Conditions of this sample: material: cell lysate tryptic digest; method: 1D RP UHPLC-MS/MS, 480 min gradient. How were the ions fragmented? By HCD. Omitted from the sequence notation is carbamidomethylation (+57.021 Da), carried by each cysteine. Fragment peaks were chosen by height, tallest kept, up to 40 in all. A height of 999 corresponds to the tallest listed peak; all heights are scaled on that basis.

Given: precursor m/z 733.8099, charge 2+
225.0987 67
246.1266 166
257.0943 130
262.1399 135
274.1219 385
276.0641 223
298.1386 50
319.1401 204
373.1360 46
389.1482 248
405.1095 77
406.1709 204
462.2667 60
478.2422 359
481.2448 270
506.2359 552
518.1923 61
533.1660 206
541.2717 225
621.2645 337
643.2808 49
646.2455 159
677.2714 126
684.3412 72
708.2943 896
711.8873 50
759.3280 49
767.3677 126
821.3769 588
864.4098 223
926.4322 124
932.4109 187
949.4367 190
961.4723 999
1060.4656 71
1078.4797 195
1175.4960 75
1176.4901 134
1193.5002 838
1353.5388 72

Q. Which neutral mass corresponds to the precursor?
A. (m/z − 1.00728) × 2 = 1465.605 Da.

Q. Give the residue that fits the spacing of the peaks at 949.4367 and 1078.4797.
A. Here the gap is 129.0430, a match for glutamate (E) with its residue mass of 129.0426.

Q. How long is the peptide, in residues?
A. Residue count: 12.

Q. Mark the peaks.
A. y2 (319.14), y3 (406.17), y5 (621.26), y6 (708.29), y7 (821.38), y8 (949.44), y9 (1078.48), y10 (1193.50), y11 (1353.54), y11^2+ (677.27), b2 (274.12), b3 (389.15), b4 (518.19), b5 (646.25), b6 (759.33), b11^2+ (643.28), y8-NH3 (932.41), y9-H2O (1060.47), y10-H2O (1175.50), y10-NH3 (1176.49), a2 (246.13), internal SH (225.10), internal CD (276.06), internal DEQ (373.14), internal CDE (405.11), internal CDEQ (533.17)

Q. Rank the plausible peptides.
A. LCDEQLSSQSHY
Estimated confidence: probable
Other contenders: none

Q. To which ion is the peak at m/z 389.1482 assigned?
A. The peak at m/z 389.1482 is b3: the first 3 residues (LCD), charge 1+.

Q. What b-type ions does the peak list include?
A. b2, b3, b4, b5, b6 and b11.

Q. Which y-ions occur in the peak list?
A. y2, y3, y5, y6, y7, y8, y9, y10 and y11.